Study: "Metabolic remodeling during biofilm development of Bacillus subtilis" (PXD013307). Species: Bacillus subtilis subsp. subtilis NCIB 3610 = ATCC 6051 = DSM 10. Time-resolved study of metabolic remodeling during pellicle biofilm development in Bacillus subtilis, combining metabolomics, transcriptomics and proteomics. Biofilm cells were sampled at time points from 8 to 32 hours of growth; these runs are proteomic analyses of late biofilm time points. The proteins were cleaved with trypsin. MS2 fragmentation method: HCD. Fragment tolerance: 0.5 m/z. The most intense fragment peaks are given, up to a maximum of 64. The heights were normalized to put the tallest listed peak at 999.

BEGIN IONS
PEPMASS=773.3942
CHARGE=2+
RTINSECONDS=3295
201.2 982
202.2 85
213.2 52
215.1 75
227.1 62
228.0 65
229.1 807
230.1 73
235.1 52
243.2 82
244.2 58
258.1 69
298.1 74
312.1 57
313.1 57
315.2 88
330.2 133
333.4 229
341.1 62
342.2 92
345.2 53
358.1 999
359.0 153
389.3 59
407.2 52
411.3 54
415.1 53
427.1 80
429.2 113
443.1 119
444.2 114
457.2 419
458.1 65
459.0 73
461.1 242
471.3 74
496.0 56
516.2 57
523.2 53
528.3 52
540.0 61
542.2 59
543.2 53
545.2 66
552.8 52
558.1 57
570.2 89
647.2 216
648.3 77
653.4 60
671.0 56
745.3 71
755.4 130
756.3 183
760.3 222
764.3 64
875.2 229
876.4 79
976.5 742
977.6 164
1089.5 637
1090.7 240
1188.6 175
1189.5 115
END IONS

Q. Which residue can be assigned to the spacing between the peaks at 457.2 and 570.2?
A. The difference is 113.0, which corresponds to leucine or isoleucine (L/I), residue mass 113.1.

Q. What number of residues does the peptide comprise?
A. Peptide length = 13 residues.

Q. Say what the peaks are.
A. a2 201.2, b2 229.1, y2-H2O 258.1, y3-H2O 315.2, a3 330.2, b3-NH3 341.1, b3 358.1, b3 iso1 359.0, a4 429.2, y4-H2O 443.1, b4 457.2, b4 iso1 458.1, y4 461.1, a5 542.2, y9++ 545.2, b5 570.2, y5 647.2, y5 iso1 648.3, b6-H2O 653.4, y6 760.3, precursor-H2O++ 764.3, y7 875.2, y7 iso1 876.4, y8 976.5, y8 iso1 977.6, y9 1089.5, y10 1188.6, y10 iso1 1189.5

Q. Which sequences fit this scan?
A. {"DIEVITDLWQGEK": "99%"}